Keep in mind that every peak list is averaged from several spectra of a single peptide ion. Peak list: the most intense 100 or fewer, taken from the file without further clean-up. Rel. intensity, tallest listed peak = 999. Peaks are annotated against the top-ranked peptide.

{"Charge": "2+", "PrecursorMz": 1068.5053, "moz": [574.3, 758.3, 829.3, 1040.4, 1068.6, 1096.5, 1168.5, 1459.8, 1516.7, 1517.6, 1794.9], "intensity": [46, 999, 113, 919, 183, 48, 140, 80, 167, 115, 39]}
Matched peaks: 758.3 y6, 829.3 y7, 1040.4 y9, 1096.5 b10, 1168.5 y10, 1459.8 y13, 1516.7 y14, 1517.6 y14 M+1, 1794.9 y16
Call: ELVDYGGSFQPNAPPPYER [strong]
Chemical formula: C97H138N24O31
Intensity explained: 92%
Bond coverage: 7 of 18
Residues the ladder does not order: E1-V3, D4-Y5, G7-F9, P11-N12, P14-R19

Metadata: Origin (species): Zea mays. The fragments were produced by HCD. MS2 resolution: low (0.5 m/z tolerance).